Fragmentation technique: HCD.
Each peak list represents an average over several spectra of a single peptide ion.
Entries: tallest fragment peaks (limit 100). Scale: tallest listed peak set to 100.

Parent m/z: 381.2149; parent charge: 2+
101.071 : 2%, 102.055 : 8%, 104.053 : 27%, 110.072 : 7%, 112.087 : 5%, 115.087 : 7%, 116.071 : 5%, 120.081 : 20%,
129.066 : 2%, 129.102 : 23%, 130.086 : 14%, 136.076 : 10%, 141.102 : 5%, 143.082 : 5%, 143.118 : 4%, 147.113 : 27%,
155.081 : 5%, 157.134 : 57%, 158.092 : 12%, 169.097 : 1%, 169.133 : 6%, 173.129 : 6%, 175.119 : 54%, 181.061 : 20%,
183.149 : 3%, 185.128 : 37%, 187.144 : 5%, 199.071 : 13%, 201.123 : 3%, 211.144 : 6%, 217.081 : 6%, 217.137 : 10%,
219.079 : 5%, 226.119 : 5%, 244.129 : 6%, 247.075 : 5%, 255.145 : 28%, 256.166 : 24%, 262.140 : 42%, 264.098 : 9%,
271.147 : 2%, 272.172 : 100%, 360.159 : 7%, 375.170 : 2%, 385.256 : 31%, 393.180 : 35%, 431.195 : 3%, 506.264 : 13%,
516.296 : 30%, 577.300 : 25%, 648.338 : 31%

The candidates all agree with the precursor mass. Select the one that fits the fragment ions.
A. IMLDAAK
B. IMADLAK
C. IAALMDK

C = IAALMDK. The b and y ions that match come to 2 for A, 3 for B and 8 for C.

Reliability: 99%
Interpreted peaks: 104.053 imm M; 115.087 internal AA-CO; 129.102 y1-H2O; 130.086 y1-NH3; 143.082 internal AA; 147.113 y1; 157.134 a2; 185.128 b2; 219.079 internal MD-CO; 244.129 y2-H2O; 247.075 internal MD; 256.166 b3; 262.140 y2; 360.159 internal LMD; 375.170 y3-H2O; 393.180 y3; 431.195 internal ALMD; 506.264 y4; 577.300 y5; 648.338 y6